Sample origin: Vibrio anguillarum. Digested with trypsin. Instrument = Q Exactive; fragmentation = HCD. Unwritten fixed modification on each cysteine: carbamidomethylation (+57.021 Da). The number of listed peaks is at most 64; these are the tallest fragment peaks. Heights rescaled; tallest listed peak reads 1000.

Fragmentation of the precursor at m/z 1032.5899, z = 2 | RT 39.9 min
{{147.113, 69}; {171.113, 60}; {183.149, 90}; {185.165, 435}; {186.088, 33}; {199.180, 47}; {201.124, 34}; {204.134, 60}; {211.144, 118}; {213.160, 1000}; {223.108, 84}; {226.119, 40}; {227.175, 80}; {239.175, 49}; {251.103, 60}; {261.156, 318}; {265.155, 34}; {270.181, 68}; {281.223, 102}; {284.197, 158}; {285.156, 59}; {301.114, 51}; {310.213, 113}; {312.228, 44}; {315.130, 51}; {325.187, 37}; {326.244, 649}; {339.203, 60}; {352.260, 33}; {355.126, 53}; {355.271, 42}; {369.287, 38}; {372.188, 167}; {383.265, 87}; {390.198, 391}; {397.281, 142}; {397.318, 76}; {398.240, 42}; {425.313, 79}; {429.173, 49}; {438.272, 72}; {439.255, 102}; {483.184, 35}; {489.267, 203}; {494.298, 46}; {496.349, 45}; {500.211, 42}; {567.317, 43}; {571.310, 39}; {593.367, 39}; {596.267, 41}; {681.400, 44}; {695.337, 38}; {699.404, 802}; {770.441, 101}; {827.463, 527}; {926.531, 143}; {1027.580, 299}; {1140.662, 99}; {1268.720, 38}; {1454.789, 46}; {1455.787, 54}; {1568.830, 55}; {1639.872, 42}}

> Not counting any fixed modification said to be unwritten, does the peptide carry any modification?
No, none to report.

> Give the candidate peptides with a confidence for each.
VLLVANGEQITVGAPLVEGGK, 99%

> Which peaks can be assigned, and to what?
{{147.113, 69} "y1"; {171.113, 60} "int VA"; {183.149, 90} "int PL-CO"; {185.165, 435} "a2"; {186.088, 33} "int AN"; {199.180, 47} "int LL-CO"; {201.124, 34} "int TV"; {204.134, 60} "y2"; {211.144, 118} "int PL"; {213.160, 1000} "b2"; {223.108, 84} "unknown"; {226.119, 40} "int GAP"; {227.175, 80} "int LL"; {239.175, 49} "unknown"; {251.103, 60} "unknown"; {261.156, 318} "y3"; {265.155, 34} "unknown"; {270.181, 68} "unknown"; {281.223, 102} "unknown"; {284.197, 158} "int LVA"; {285.156, 59} "int VAN"; {301.114, 51} "int NGE"; {310.213, 113} "int PLV"; {312.228, 44} "unknown"; {315.130, 51} "int GEQ"; {325.187, 37} "int VGAP"; {326.244, 649} "b3"; {339.203, 60} "int GAPL"; {352.260, 33} "unknown"; {355.126, 53} "unknown"; {355.271, 42} "unknown"; {369.287, 38} "unknown"; {372.188, 167} "y4-H2O"; {383.265, 87} "unknown"; {390.198, 391} "y4"; {397.281, 142} "int LLVA"; {397.318, 76} "a4"; {398.240, 42} "int LVAN"; {425.313, 79} "b4"; {429.173, 49} "int NGEQ"; {438.272, 72} "unknown"; {439.255, 102} "int PLVE"; {483.184, 35} "unknown"; {489.267, 203} "y5"; {494.298, 46} "unknown"; {496.349, 45} "b5"; {500.211, 42} "unknown"; {567.317, 43} "unknown"; {571.310, 39} "unknown"; {593.367, 39} "b6-NH3"; {596.267, 41} "unknown"; {681.400, 44} "y7-H2O"; {695.337, 38} "unknown"; {699.404, 802} "y7"; {770.441, 101} "y8"; {827.463, 527} "y9"; {926.531, 143} "y10"; {1027.580, 299} "y11"; {1140.662, 99} "y12"; {1268.720, 38} "y13"; {1454.789, 46} "y15"; {1455.787, 54} "y15 M+1"; {1568.830, 55} "y16"; {1639.872, 42} "y17"}

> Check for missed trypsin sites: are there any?
Missed cleavages: none.